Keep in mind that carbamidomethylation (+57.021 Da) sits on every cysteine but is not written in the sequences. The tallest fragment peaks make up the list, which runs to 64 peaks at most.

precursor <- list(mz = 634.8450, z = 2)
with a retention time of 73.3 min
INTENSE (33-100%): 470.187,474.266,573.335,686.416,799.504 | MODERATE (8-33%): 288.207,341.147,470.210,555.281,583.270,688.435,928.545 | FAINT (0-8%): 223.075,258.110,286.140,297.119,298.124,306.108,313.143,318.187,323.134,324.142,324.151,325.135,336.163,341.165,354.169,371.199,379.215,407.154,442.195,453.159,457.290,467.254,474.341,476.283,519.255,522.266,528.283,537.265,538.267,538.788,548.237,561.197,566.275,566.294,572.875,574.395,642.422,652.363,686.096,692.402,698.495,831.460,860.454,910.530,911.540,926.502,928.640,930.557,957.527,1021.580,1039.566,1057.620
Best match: (pyro)-QTQEILVGELR
How sure: almost certain
PTMs: cyclisation to pyroglutamate on the N-terminus
Formula: C55H93N15O19
Precursor mass error: -1.4 ppm
Matched intensity: 69%
Bond coverage: 6 of 10
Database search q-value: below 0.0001
Neutral mass: 1267.675 Da
Assigned peaks: 686.416 -> y6 | 470.187 -> b4 | 573.335 -> y5 | 474.266 -> y4 | 799.504 -> y7 | 928.545 -> y8 | 341.147 -> b3 | 288.207 -> y2 | 583.270 -> b5 | 323.134 -> b3-H2O | 286.140 -> VGE internal | 258.110 -> QE internal | 453.159 -> b4-NH3 | 1039.566 -> y9-NH3 | 442.195 -> a4 | 910.530 -> y8-H2O

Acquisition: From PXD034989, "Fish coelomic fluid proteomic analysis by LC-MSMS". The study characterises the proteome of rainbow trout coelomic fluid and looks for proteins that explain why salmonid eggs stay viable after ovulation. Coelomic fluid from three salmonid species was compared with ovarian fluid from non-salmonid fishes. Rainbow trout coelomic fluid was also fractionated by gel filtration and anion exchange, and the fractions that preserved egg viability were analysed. For digestion, trypsin was used. Tandem mass spectra were obtained on timsTOF Pro.